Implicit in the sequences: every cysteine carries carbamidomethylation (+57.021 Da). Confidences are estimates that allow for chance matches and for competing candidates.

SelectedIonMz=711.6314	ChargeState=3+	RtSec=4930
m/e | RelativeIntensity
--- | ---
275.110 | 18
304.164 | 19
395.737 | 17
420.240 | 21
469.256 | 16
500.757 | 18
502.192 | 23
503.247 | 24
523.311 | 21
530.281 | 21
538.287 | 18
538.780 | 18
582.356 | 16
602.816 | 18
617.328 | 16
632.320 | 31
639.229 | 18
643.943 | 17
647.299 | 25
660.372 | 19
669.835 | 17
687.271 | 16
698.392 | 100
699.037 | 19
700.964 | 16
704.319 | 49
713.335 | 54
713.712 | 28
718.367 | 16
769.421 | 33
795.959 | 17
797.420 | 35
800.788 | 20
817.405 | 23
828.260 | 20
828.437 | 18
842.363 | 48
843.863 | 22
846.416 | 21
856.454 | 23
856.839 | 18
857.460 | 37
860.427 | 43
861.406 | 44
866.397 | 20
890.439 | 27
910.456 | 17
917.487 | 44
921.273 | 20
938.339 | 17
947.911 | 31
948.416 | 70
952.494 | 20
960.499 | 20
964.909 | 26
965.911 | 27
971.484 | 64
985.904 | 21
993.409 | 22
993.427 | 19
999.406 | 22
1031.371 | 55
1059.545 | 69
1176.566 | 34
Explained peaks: 698.39 [y(5)]; 769.42 [y(6)]; 842.36 [y(15)^2+]; 856.45 [y(7)]; 964.91 [y(17)^2+]; 971.48 [y(8)]; 993.41 [y(18)^2+]; 1031.37 [b(10)]
Suggested sequence: FGNMGCDGGLMDSAFQYIK with a sodium ion in place of a proton (+21.982 Da) (unlocalised) - uncertain
Measured neutral mass: 2131.872 Da

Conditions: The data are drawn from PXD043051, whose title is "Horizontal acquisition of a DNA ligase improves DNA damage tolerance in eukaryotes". Source organism: Adineta vaga. The sample: material: whole animal soluble protein extract. The proteins were cleaved with trypsin. The experiment used timsTOF Pro as its mass spectrometer.